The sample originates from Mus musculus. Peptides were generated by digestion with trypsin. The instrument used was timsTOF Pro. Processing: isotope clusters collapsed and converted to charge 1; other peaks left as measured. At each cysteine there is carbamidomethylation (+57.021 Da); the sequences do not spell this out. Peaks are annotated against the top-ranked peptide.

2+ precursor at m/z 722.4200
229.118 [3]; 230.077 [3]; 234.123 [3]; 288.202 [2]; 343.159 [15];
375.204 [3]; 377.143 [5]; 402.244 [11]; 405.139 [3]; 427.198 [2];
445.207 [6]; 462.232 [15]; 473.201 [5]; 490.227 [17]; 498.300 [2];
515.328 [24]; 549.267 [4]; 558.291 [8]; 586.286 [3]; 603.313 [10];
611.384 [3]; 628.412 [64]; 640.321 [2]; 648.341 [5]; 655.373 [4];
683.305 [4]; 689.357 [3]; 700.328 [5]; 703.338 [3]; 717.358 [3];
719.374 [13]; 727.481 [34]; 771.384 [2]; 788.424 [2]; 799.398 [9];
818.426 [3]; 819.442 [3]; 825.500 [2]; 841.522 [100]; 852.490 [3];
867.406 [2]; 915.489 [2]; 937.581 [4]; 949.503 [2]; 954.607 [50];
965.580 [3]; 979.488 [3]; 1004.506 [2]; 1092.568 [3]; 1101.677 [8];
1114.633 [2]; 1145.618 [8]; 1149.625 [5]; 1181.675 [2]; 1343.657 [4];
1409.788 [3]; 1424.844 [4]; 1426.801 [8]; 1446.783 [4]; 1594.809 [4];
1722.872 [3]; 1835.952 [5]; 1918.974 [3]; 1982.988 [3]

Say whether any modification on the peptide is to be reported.
No, there is none to report.

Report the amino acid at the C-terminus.
Arginine, symbol R.

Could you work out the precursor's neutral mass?
1442.825 Da, the result of (m/z minus 1.00728) times 2.

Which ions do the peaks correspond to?
288.20: y_2; 402.24: y_3; 515.33: y_4; 628.41: y_5; 727.48: y_6; 841.52: y_7; 954.61: y_8; 1101.68: y_9; 229.12: b_2; 343.16: b_3; 490.23: b_4; 603.31: b_5; 717.36: b_6; 498.30: y_4-NH3; 611.38: y_5-NH3; 937.58: y_8-NH3; 473.20: b_4-NH3; 586.29: b_5-NH3; 700.33: b_6-NH3; 799.40: b_7-NH3; 462.23: a_4; 689.36: a_6; 230.08: int. DN; 375.20: int. NFL; 377.14: int. DNF

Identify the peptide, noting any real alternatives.
LDNFLNVLINIR, 99%

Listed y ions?
y2, y3, y4, y5, y6, y7, y8 and y9.

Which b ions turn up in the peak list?
b2, b3, b4, b5 and b6.